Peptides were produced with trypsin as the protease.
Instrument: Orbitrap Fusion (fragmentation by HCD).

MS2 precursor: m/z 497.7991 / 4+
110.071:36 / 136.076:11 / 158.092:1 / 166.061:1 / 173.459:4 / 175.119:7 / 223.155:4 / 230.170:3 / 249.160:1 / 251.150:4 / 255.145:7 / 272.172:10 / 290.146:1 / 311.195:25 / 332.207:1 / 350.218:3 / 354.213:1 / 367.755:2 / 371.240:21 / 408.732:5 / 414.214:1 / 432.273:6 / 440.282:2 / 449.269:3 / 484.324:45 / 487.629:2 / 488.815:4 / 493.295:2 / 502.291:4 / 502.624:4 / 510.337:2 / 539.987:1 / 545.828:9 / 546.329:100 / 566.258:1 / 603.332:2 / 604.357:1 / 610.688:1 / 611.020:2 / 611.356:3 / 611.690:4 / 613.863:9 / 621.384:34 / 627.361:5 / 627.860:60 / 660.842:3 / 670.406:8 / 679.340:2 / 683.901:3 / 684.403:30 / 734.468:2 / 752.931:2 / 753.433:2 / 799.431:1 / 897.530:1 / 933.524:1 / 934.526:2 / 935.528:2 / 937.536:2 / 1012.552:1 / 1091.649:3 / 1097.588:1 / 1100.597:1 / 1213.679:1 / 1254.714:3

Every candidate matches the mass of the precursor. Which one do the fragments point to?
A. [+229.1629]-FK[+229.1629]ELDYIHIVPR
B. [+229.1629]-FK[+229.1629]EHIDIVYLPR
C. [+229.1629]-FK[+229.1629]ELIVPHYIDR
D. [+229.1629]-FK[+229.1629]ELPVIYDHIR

Which one? A, [+229.1629]-FK[+229.1629]ELDYIHIVPR. Number of matched b and y ions: 21 for A, 4 for B, 6 for C and 5 for D.

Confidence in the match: 99%
Fragment ions: immonium H (110.071), immonium Y (136.076), y1-NH3 (158.092), y1 (175.119), int. IH-CO (223.155), tag ion (230.170), int. IH (251.150), y2-NH3 (255.145), y2 (272.172), y5++ (311.195), int. HIV (350.218), y3-NH3 (354.213), b2++ (367.755), y3 (371.240), int. YIH (414.214), b3++ (432.273), y7++ (449.269), y4 (484.324), b4++ (488.815), precursor-H2O++++ (493.295), b8+++ (502.291), b8+++ isotope (502.624), b9+++ (539.987), b5++ (546.329), y5-NH3 (604.357), y5 (621.384), b6++ (627.860), b7++ (684.403), y6 (734.468), b8++ (752.931), b8++ isotope (753.433), y7 (897.530), y8 (1012.552), b5 (1091.649), b6 (1254.714)